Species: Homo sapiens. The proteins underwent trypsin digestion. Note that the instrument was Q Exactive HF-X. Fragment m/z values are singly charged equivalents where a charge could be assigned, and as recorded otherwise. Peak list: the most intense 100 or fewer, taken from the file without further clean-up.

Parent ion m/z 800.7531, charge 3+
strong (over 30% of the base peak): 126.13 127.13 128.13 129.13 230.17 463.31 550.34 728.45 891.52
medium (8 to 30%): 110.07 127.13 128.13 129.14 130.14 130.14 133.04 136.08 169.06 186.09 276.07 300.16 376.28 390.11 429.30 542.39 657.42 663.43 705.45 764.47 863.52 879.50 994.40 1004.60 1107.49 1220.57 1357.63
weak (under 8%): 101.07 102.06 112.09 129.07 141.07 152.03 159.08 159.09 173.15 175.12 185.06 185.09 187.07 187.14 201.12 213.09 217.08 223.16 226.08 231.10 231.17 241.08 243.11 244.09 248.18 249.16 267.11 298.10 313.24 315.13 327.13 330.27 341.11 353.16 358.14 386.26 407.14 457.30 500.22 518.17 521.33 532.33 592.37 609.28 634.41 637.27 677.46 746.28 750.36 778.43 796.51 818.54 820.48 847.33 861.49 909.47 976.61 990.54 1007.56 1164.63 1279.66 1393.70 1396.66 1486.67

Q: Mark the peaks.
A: 101.07 = Imm-Q; 126.13 = tag reporter; 127.13 = tag reporter; 127.13 = tag reporter; 128.13 = tag reporter; 128.13 = tag reporter; 129.13 = tag reporter; 129.14 = tag reporter; 130.14 = tag reporter; 130.14 = tag reporter; 133.04 = Imm-C(cam); 136.08 = Imm-Y; 159.08 = a2; 169.06 = b2-H2O; 187.07 = b2; 201.12 = internal-IS; 217.08 = internal-DT; 223.16 = y2-H2O²⁺; 230.17 = tag ion; 231.17 = tag ion isotope; 243.11 = internal-NQ; 244.09 = internal-QD; 276.07 = internal-C(+57.02)D; 300.16 = b3; 358.14 = internal-DNQ; 376.28 = y1; 390.11 = internal-C(+57.02)DN; 429.30 = internal-AK(+229.16); 463.31 = y2; 518.17 = internal-C(+57.02)DNQ; 521.33 = internal-K(+229.16)Y; 532.33 = y3-H2O; 542.39 = internal-LAK(+229.16); 550.34 = y3; 592.37 = internal-AK(+229.16)Y; 634.41 = internal-K(+229.16)YI; 657.42 = internal-DLAK(+229.16); 663.43 = y4; 705.45 = internal-LAK(+229.16)Y; 728.45 = b5; 764.47 = y5; 861.49 = y6-H2O; 863.52 = a6; 879.50 = y6; 891.52 = b6; 976.61 = a7; 990.54 = y7-NH3; 1004.60 = b7; 1007.56 = y7; 1164.63 = b8; 1279.66 = b9; 1393.70 = b10; 1396.66 = y10

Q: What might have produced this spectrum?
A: ADLAK(+229.16)YIC(+57.02)DNQDTISSK(+229.16)
Estimated probability: 99%

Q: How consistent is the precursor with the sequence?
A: The calculated m/z is 800.7542, so the error is -1.4 ppm.

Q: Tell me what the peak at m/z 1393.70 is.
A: m/z 1393.70 is due to b10, that is, the first 10 residues (ADLAKYICDN), charge 1+.

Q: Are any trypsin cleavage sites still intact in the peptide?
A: 1, C-terminal to K5.